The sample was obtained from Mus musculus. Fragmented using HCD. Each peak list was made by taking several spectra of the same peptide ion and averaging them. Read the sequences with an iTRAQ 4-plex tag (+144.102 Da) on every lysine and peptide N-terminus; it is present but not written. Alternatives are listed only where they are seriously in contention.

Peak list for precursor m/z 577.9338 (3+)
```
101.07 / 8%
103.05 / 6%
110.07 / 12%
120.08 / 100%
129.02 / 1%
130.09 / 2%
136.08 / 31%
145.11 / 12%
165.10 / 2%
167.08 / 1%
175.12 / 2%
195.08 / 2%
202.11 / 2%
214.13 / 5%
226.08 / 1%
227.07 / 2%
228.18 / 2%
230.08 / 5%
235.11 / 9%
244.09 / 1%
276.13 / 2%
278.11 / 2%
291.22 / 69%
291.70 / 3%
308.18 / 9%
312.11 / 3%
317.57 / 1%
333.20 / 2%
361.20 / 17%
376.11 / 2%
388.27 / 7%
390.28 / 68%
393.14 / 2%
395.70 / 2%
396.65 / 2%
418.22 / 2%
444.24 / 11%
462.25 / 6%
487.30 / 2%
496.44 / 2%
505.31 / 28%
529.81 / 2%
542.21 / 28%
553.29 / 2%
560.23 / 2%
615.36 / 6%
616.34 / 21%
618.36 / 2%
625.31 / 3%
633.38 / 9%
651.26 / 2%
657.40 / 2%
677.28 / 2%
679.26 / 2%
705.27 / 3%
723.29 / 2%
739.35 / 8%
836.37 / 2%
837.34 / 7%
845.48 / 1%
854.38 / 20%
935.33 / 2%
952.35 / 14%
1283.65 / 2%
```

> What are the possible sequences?
S(+79.97)FTYNDFQDVK [0.99]

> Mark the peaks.
291.22 y1 | 390.28 y2 | 505.31 y3 | 633.38 y4 | 312.11 b1 | 560.23 b3 | 723.29 b4 | 837.34 b5 | 952.35 b6 | 487.30 y3-H2O | 615.36 y4-H2O | 616.34 y4-NH3 | 308.18 y4-H2O++ | 361.20 b2-H3PO4 | 462.25 b3-H3PO4 | 542.21 b3-H2O | 625.31 b4-H3PO4 | 705.27 b4-H2O | 739.35 b5-H3PO4 | 854.38 b6-H3PO4 | 935.33 b6-NH3 | 230.08 internal ND | 244.09 internal QD | 276.13 internal FQ | 278.11 internal YN | 393.14 internal YND | 101.07 imm. Q | 120.08 imm. F | 136.08 imm. Y | 145.11 cleaved tag

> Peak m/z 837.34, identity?
Assignment for m/z 837.34: b5, i.e. the first 5 residues (SFTYN), charge 1+.